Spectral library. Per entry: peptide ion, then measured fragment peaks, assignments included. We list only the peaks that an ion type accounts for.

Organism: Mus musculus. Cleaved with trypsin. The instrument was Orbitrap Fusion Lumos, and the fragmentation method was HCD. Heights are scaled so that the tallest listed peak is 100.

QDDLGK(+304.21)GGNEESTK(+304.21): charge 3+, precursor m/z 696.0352
101.071	9	a1
226.082	12	b2-H2O
227.066	16	b2-NH3
244.093	23	b2
305.214	39	whole tag
341.109	32	b3-H2O
342.093	22	b3-NH3
359.120	30	b3
451.320	79	y1
455.179	8	b4-NH3
462.336	7	int GK(+304.21)-CO
490.332	31	int GK(+304.21)
512.197	9	b5-NH3
547.352	11	int GK(+304.21)G
552.368	59	y2
604.372	10	int GK(+304.21)GG
621.392	8	y3-H2O
639.400	100	y3
651.320	8	b10-NH3^2
690.033	14	parent-H2O^3
750.433	13	y4-H2O
768.443	53	y4
779.442	12	y9^2
807.951	37	y10^2
864.492	7	y11^2
879.477	12	y5-H2O
897.485	25	y5
922.009	7	y12^2
944.503	22	b6-NH3
1001.525	8	b7-NH3
1011.526	9	y6
1058.550	7	b8-NH3
1068.559	8	y7
1125.574	19	y8
Confidence: almost certain, 99%